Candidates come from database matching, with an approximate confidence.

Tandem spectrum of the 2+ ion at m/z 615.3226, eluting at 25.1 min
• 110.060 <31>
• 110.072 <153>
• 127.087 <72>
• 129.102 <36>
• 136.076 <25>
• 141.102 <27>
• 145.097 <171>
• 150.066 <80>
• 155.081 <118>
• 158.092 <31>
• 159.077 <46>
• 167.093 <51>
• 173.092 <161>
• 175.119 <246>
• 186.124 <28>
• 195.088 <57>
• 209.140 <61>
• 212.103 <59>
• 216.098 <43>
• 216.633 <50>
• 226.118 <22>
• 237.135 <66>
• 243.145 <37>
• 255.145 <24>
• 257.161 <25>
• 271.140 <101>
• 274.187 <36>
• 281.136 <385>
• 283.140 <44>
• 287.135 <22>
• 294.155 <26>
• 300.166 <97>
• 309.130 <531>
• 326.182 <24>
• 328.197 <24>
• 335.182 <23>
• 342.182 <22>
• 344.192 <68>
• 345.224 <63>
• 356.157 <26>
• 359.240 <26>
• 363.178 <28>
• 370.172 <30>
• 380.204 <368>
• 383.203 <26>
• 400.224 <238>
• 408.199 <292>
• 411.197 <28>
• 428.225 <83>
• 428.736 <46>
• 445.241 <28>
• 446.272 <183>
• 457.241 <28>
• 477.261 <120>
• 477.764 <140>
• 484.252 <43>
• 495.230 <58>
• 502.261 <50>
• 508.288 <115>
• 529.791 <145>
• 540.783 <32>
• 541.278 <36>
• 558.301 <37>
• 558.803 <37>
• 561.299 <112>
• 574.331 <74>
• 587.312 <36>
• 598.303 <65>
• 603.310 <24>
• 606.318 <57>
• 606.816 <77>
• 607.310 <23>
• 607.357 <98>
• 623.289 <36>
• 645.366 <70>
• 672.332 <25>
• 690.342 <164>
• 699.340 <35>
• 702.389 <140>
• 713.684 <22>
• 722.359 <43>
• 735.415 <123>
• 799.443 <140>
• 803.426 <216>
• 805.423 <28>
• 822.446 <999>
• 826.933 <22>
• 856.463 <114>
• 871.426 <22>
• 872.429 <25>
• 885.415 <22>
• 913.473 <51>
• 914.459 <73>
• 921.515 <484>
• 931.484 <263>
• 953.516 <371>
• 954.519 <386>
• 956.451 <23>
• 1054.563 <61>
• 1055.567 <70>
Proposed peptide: GGGHVSQVYAVR
Est. probability: 0.99
PTMs: none
Calculated monoisotopic mass: 1228.6313 Da
Precursor error: -0.5 ppm
Matched intensity: 46%
Species: Phaffia rhodozyma
Neutral mass: 1228.631 Da
Residues the ladder does not order: none
What each peak is: 110.07: imm H, 136.08: imm Y, 158.09: y(1)-17, 175.12: y(1), 257.16: y(2)-17, 274.19: y(2), 281.14: a(4), 294.16: internal GHV, 309.13: b(4), 328.20: y(3)-17, 345.22: y(3), 380.20: a(5), 408.20: b(5), 495.23: b(6), 508.29: y(4), 529.79: y(9)^2, 558.30: y(10)^2, 558.80: y(10)^2 13C, 606.32: parent-18^2, 606.82: parent-18^2 13C, 607.36: y(5), 623.29: b(7), 722.36: b(8), 735.42: y(6), 805.42: y(7)-17, 822.45: y(7), 885.42: b(9), 921.52: y(8), 956.45: b(10)

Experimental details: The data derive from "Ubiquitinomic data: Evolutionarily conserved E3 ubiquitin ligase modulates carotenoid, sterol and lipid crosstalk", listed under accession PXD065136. Species sampled: Phaffia rhodozyma. Experimental condition: strain: CBS 6938; material: cells; time: 12 h culture; extract: K-ε-GG ubiquitin remnant peptide enrichment. Proteins were subjected to digestion with trypsin. Instrument and fragmentation method: Q Exactive HF-X, HCD.